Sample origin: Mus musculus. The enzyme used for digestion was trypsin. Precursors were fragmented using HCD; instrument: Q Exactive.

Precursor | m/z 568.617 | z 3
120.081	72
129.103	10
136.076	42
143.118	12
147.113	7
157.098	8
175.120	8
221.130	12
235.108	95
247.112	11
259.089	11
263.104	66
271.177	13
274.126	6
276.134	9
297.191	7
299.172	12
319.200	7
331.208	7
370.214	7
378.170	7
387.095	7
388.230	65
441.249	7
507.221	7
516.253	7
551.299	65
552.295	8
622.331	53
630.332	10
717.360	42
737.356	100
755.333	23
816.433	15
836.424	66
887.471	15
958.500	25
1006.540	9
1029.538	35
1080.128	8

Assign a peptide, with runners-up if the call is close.
FTSSFQGIVDAYGVGR, probability 90%

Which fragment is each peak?
imm. F at 120.08, int(GV-CO) at 129.10, imm. Y at 136.08, int(GV) at 157.10, y1 at 175.12, a2 at 221.13, int(SF) at 235.11, int(FQ) at 276.13, int(QGI) at 299.17, y3 at 331.21, y4 at 388.23, y5 at 551.30, y6 at 622.33, y7 at 737.36, b7 at 755.33, y8 at 836.42

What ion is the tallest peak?
What appears at m/z 737.356 is y7, namely the last 7 residues (DAYGVGR), charge 1+.